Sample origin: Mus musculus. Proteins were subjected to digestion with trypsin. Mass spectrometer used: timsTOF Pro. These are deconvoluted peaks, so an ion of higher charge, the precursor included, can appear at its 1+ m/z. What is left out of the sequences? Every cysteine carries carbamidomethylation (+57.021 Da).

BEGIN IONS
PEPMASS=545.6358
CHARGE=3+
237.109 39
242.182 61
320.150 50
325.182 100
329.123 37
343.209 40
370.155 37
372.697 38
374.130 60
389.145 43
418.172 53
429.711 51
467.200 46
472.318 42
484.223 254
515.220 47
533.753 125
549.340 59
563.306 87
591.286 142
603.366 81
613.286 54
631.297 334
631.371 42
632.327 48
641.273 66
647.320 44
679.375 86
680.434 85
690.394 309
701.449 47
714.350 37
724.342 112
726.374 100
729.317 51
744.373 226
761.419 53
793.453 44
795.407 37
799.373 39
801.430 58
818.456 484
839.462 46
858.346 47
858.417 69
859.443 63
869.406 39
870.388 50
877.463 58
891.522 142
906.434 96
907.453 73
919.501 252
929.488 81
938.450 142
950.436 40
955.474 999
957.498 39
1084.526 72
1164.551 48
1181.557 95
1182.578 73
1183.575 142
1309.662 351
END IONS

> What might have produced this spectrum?
IVIKPEPNLFHDGR
Confidence in the match: 0.99
Also possible: n/a

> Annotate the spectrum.
y8 955.474
y11 1309.662
y5 631.297
y4 484.223
y6 744.373
y8-NH3 938.450
y10 2+ 591.286
b8 891.522
y9-H2O 2+ 533.753
int. PNLFHD 724.342
y6-H2O 726.374
y10 1181.557
b6 680.434
y9 1084.526
y7 858.417
y5-H2O 613.286
y13 2+ 761.419
y7 2+ 429.711
y10-NH3 1164.551
y4-NH3 467.200
y6 2+ 372.697

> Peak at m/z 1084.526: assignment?
m/z 1084.526 is assigned as y9, that is, the last 9 residues (EPNLFHDGR), charge 1+.

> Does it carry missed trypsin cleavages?
The peptide contains none.